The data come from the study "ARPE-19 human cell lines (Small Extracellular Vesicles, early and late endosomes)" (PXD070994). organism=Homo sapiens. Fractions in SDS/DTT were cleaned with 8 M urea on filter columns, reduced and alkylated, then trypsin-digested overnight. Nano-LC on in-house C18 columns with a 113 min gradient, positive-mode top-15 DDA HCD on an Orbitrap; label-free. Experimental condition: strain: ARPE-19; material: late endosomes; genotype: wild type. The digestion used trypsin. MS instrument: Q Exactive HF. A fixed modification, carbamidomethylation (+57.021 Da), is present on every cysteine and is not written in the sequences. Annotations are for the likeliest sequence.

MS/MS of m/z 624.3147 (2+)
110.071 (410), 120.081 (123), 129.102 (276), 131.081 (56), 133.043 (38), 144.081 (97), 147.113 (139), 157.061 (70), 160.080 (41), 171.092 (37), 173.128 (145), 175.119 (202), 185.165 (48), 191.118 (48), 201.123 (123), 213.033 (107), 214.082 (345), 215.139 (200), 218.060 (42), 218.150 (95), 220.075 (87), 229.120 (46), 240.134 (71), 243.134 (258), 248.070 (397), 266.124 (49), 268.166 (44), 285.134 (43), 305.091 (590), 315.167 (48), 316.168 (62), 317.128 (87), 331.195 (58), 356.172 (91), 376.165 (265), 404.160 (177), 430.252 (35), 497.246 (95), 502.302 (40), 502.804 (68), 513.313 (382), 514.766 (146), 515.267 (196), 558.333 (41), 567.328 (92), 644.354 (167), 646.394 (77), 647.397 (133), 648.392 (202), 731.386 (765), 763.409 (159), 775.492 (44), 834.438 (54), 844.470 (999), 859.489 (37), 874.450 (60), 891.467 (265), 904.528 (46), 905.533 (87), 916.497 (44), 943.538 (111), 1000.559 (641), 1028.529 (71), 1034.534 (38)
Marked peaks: 133.04 immonium C(cam), 173.13 internal IS-28, 175.12 y1, 201.12 internal IS, 218.06 internal CG, 220.08 a2, 248.07 b2, 268.17 internal PVA, 305.09 b3, 317.13 internal CGV, 376.17 a4, 404.16 b4, 513.31 y5, 644.35 y6, 731.39 y7, 844.47 y8, 943.54 y9, 1000.56 y10
Suggested sequence: SCGVISMPVAAR [99%]
Chemical formula: C51H90N16O16S2; Share of listed intensity explained: 52%; Backbone bonds with an ion: 7 of 11; From protein: Trafficking protein particle complex subunit 10 (TRAPPC10, P48553); Protein positions: 1129-1140; Precursor neutral mass: 1246.615 Da